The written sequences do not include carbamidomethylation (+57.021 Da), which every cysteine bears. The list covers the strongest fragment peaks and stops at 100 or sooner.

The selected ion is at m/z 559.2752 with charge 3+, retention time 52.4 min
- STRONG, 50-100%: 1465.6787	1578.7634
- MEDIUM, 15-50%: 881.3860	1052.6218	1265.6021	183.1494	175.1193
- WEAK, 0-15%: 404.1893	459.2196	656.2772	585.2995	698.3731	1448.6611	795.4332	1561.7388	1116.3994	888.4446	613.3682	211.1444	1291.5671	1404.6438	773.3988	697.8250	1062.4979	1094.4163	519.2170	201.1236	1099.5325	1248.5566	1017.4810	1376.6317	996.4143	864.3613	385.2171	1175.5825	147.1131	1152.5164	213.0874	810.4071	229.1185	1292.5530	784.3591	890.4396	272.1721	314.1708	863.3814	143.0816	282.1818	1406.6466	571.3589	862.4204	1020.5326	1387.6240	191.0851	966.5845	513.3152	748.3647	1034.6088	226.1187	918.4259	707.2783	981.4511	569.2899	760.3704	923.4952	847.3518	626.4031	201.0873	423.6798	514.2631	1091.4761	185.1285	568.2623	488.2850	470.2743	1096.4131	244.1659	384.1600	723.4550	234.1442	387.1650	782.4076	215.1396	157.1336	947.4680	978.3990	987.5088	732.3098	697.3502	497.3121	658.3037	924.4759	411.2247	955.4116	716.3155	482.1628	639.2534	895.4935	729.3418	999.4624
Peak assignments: internal LA-CO = 157.1336; y1 = 175.1193; a2 = 183.1494; internal LA = 185.1285; internal AE = 201.0873; b2 = 211.1444; internal DP = 213.0874; internal PQ = 226.1187; b3 = 282.1818; internal LAE = 314.1708; y6-NH3++ = 384.1600; internal LRD = 385.2171; y3-NH3 = 387.1650; y3 = 404.1893; b4 = 411.2247; internal AELR = 470.2743; internal HDND = 482.1628; internal ELRD = 514.2631; y4 = 519.2170; y5-NH3 = 639.2534; y5 = 656.2772; y11++ = 697.8250; internal PQHDND = 707.2783; b7 = 795.4332; y7-H2O = 863.3814; y7-NH3 = 864.3613; y7 = 881.3860; y8-H2O = 978.3990; y8 = 996.4143; y9 = 1152.5164; y10 = 1265.6021; y11-H2O = 1376.6317; y12-NH3 = 1448.6611; y12 = 1465.6787; y13-NH3 = 1561.7388; y13 = 1578.7634
Assignment: PLAELRDPQHDNDR (0.99)
Modified residues: none
Molecular formula: C69H110N24O25
Theoretical neutral mass: 1674.8074 Da
Precursor error: -2.2 ppm
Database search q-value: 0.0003
Protein: Cytochrome b-c1 complex subunit Rieske, mitochondrial (g.17934, A0A1B6H430)
Measured neutral mass: 1674.804 Da
Specificity: one end was not made by the enzyme
Stretches of unproven order: P8-Q9, N12-D13

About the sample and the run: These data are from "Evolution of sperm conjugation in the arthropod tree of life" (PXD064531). The study traces how sperm conjugation evolved across arthropods and uses comparative proteomics of spermatostyles (sperm conjugate structures) from true bugs to test for molecular convergence with beetles. Spermatostyles pooled from several males were prepared in two replicate samples per species, each split into four gel slices. Sample details: organism: Cuerna striata; material: spermatostyles (pooled from several males); extract: SDS-PAGE gel slice, in-gel tryptic digest; fraction: gel slice 4. Digested with trypsin. Mass spectrometer: Orbitrap Fusion Lumos.